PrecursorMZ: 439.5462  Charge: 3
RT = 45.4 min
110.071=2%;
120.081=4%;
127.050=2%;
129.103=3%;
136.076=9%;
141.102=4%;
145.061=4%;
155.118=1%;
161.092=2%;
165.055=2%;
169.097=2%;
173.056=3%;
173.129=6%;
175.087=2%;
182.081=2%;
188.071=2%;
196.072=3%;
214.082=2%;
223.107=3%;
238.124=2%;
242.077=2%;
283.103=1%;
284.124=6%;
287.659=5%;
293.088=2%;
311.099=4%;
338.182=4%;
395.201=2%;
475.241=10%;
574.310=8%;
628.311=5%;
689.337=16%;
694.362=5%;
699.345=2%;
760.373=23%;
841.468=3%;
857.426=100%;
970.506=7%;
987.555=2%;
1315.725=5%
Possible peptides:
1) DGSSLPADVHRY | 0.99
Modified residues: none | Error: +0.8 ppm | Share of listed intensity explained: 77% | Cleavages seen: 9 of 11 | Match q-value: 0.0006 | Order taken from the database: D1-G2
Fragment annotation:
| m/z | ion |
|---|---|
| 857.426 | y7 |
| 760.373 | y6 |
| 689.337 | y5 |
| 475.241 | y3 |
| 136.076 | immonium Y |
| 574.310 | y4 |
| 970.506 | y8 |
| 284.124 | internal PAD |
| 287.659 | y4++ |
| 145.061 | a2 |
| 141.102 | internal PA-CO |
| 338.182 | y2 |
| 173.056 | b2 |
| 238.124 | y3++ |
| 182.081 | y1 |
| 110.071 | immonium H |
| 169.097 | internal PA |
| 242.077 | b3-H2O |

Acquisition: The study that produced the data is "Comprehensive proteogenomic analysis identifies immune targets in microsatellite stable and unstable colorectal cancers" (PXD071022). Source organism: Homo sapiens. Enzyme: none (no digestion step). Recorded on Orbitrap Ascend.